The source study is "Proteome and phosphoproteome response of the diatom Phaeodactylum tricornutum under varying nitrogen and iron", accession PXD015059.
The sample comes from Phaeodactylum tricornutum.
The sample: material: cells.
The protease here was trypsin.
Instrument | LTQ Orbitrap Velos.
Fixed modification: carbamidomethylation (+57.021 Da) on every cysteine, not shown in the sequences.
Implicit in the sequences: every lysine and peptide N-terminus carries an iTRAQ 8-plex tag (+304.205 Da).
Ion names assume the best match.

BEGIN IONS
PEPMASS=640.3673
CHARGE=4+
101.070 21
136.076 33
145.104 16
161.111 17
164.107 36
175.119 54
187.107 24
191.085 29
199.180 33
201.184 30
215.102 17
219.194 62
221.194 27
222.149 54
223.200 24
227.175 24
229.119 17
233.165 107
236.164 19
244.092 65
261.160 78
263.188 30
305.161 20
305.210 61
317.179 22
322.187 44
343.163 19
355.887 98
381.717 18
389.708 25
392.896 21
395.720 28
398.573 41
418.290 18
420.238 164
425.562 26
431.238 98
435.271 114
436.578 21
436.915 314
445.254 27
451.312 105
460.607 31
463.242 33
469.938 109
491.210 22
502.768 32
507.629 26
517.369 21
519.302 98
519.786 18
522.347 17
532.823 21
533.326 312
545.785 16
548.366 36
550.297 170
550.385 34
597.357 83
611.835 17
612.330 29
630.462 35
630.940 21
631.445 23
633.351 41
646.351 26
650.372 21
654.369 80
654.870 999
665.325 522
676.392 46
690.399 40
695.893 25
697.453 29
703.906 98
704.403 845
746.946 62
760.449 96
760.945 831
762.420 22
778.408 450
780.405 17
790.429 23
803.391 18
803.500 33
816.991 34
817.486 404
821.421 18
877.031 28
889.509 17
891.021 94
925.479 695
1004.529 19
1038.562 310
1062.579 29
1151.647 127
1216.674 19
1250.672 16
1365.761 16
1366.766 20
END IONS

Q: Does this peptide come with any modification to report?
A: Modified: yes (deamidation on N13).

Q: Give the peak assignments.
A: 175.119 y1 | 322.187 y2 | 435.271 y3 | 550.297 y4 | 665.325 y5 | 778.408 y6 | 389.708 y6 2+ | 925.479 y7 | 463.242 y7 2+ | 1038.562 y8 | 519.786 y8 2+ | 1151.647 y9 | 420.238 b1 | 519.302 b2 | 633.351 b3 | 533.326 b4 2+ | 597.357 b5 2+ | 654.870 b6 2+ | 704.403 b7 2+ | 760.945 b8 2+ | 817.486 b9 2+ | 891.021 b10 2+ | 1062.579 b13 2+ | 305.161 y2-NH3 | 646.351 b6-NH3 2+ | 695.893 b7-NH3 2+ | 187.107 int. DV-CO | 199.180 int. LL-CO | 215.102 int. DV | 227.175 int. LL | 229.119 int. ID | 233.165 int. LF-CO | 244.092 int. QD | 261.160 int. LF | 343.163 int. QDV | 491.210 int. FIDN[+0.9840] | 676.392 int. KQD | 101.070 imm Q | 305.210 intact tag

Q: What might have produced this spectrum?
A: DVNKQDVLLFIDN[+0.9840]IFR
ID confidence: 99%

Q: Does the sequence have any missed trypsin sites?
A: 1 altogether: after K4.

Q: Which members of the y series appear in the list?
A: y1, y2, y3, y4, y5, y6, y7, y8 and y9.